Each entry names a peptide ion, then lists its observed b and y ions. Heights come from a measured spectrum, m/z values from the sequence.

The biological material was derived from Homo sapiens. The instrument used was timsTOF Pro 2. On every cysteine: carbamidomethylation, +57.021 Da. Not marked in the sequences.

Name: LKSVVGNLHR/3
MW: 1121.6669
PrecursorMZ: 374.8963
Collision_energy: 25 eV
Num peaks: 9
312.178 55 y2
329.218 76 b3
348.201 11 y6^2
425.262 54 y3
539.305 67 y4
584.377 13 b6
596.326 90 y5
695.395 100 y6
881.495 33 y8

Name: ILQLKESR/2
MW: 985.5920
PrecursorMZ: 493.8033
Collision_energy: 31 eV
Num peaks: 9
227.175 19 b2
262.151 77 y2
355.234 54 b3
391.194 48 y3
519.289 77 y4
632.373 100 y5
725.456 19 b6
760.431 55 y6
873.515 57 y7

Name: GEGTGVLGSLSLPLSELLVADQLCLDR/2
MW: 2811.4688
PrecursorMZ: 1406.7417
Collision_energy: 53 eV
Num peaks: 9
563.261 100 y4
614.314 73 b7
676.345 50 y5
919.430 21 y7
990.467 44 y8
1071.568 19 b12
1089.536 23 y9
1315.704 46 y11
1497.780 46 b16

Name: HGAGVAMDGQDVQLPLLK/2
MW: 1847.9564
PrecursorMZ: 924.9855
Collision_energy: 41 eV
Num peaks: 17
260.197 18 y2
422.215 44 b5
470.334 70 y4
493.252 61 b6
583.418 100 y5
624.292 72 b7
711.476 96 y6
739.319 54 b8
810.545 61 y7
924.399 81 b10
1039.426 56 b11
1110.652 86 y10
1138.495 18 b12
1225.679 35 y11
1379.637 91 b14
1583.846 89 y15
1589.774 56 b16

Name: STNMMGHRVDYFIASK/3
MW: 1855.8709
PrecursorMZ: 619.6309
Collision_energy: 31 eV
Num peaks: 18
234.145 53 y2
303.130 18 b3
418.266 39 y4
549.801 45 y9^2
565.247 76 b10^2
565.334 44 y5
618.330 100 y10^2
646.779 23 b11^2
646.841 95 y11^2
712.361 71 y12^2
720.313 16 b12^2
728.398 32 y6
776.855 37 b13^2
777.881 85 y13^2
812.374 61 b14^2
834.903 35 y14^2
843.425 63 y7
885.427 18 y15^2

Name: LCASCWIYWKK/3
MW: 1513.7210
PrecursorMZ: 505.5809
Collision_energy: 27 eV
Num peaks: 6
275.208 100 y2
461.287 34 y3
585.792 72 y8^2
621.310 54 y9^2
624.350 74 y4
737.434 54 y5

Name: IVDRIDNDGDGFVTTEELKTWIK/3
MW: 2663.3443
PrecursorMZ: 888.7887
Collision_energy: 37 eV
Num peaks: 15
523.798 48 y8^2
547.324 57 y4
574.322 27 y9^2
585.773 100 b11^2
624.845 28 y10^2
788.503 55 y6
874.410 13 b16^2
917.545 14 y7
1091.039 30 y19^2
1110.045 15 b20^2
1147.636 12 y9
1170.539 60 b11
1226.603 100 y21^2
1248.683 11 y10
1317.607 14 b12

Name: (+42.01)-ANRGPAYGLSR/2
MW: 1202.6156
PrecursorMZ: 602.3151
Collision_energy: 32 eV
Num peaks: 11
384.199 100 b3
432.257 52 y4
441.220 75 b4
538.273 36 b5
609.310 65 b6
666.357 38 y6
763.410 39 y7
772.374 14 b7
820.431 62 y8
829.395 22 b8
1029.511 45 b10

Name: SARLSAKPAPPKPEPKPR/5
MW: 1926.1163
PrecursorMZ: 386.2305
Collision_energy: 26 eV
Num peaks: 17
272.172 34 y2
315.178 78 b3
357.716 68 b7^2
400.267 100 y3
406.243 31 b8^2
426.259 100 y7^2
428.262 60 b4
474.785 74 y8^2
497.319 79 y4
515.294 65 b5
523.311 15 y9^2
586.331 50 b6
626.362 59 y5
714.426 53 b7
723.415 88 y6
811.478 87 b8
948.562 34 y8

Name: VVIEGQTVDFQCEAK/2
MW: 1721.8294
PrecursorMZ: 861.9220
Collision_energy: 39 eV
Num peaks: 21
199.144 29 b2
312.228 27 b3
347.193 42 y3
441.271 79 b4
498.292 27 b5
507.223 57 y4
626.351 10 b6
635.282 45 y5
727.398 45 b7
782.350 26 y6
826.467 24 b8
897.377 100 y7
941.494 27 b9
996.445 39 y8
1088.562 8 b10
1097.493 19 y9
1225.552 15 y10
1282.573 27 y11
1411.616 55 y12
1524.700 7 y13
1576.731 13 b14

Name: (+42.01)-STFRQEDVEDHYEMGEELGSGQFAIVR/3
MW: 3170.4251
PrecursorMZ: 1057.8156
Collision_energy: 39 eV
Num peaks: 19
693.800 39 b11^2
775.331 44 b12^2
790.457 35 y7
839.853 17 b13^2
877.489 30 y8
906.395 31 b7
934.510 15 y9
961.957 97 y17^2
998.405 15 b16^2
1062.926 31 b17^2
1133.526 51 y20^2
1134.506 93 b9
1147.979 83 b19^2
1176.637 32 y11
1220.006 100 b21^2
1284.035 55 b22^2
1357.569 14 b23^2
1362.701 35 y13
1449.630 52 b25^2